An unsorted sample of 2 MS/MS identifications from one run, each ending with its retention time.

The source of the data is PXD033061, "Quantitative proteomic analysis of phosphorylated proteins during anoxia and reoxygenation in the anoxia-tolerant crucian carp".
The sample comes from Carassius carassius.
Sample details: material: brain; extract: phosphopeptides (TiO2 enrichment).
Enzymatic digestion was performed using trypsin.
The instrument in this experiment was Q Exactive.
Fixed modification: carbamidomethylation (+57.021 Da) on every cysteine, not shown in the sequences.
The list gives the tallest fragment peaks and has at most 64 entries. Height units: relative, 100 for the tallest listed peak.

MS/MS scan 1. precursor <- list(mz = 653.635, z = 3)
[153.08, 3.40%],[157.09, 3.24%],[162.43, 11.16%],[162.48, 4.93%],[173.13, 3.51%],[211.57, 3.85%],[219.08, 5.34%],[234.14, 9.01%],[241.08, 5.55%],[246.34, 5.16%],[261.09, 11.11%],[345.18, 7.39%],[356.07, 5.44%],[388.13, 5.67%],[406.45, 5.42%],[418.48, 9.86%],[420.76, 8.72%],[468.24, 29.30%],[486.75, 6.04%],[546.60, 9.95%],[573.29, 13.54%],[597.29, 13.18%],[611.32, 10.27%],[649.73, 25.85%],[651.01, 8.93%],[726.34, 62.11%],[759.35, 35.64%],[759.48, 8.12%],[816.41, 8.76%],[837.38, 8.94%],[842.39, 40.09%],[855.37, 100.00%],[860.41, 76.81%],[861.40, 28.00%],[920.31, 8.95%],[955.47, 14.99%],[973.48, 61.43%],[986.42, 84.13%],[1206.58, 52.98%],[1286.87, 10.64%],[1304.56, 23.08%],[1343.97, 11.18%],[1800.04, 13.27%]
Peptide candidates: {"KTDLDADTIMEEESFSK": 0.99}
Peak annotations: {"234.14": "y2", "261.09": "ME internal", "345.18": "b3", "388.13": "EEE internal", "468.24": "y4", "573.29": "b5", "597.29": "y5", "726.34": "y6", "759.35": "b7", "837.38": "y7-H2O", "842.39": "b8-H2O", "855.37": "y7", "860.41": "b8", "955.47": "b9-H2O", "973.48": "b9", "986.42": "y8"}
Elution time: 83.3 minutes

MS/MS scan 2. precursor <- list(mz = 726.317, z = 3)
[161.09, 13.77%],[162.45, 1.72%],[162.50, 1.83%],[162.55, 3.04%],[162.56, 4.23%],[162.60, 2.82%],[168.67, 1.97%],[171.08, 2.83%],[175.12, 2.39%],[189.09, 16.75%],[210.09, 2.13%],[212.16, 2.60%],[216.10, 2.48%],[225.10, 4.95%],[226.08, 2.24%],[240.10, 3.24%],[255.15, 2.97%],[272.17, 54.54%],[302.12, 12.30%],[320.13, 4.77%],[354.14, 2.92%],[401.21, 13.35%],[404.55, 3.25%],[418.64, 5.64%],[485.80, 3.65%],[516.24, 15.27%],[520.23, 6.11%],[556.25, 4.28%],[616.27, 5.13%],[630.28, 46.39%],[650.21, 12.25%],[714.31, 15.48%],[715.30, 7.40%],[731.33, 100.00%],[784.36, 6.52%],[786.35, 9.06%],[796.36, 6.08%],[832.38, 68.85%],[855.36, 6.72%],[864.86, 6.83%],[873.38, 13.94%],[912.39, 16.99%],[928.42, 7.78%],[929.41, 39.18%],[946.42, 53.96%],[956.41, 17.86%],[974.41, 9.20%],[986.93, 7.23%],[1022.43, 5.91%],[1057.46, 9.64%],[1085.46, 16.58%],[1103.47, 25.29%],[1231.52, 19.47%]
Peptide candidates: {"TSMISHESTEQNTTNDEPR": 0.99}
Peak annotations: {"161.09": "a2", "171.08": "b2-H2O", "175.12": "y1", "189.09": "b2", "216.10": "NT internal", "225.10": "SH internal", "255.15": "y2-NH3", "272.17": "y2", "302.12": "b3-H2O", "320.13": "b3", "354.14": "SHE internal", "401.21": "y3", "516.24": "y4", "616.27": "b11 2+", "630.28": "y5", "714.31": "y6-NH3", "715.30": "b13-NH3 2+", "731.33": "y6", "786.35": "b7", "832.38": "y7", "855.36": "b8-H2O", "873.38": "b8", "928.42": "y8-H2O", "929.41": "y16 2+", "946.42": "y8", "956.41": "b9-H2O", "1057.46": "y9-NH3", "1085.46": "b10-H2O", "1103.47": "b10", "1231.52": "b11"}
Elution time: 19.4 minutes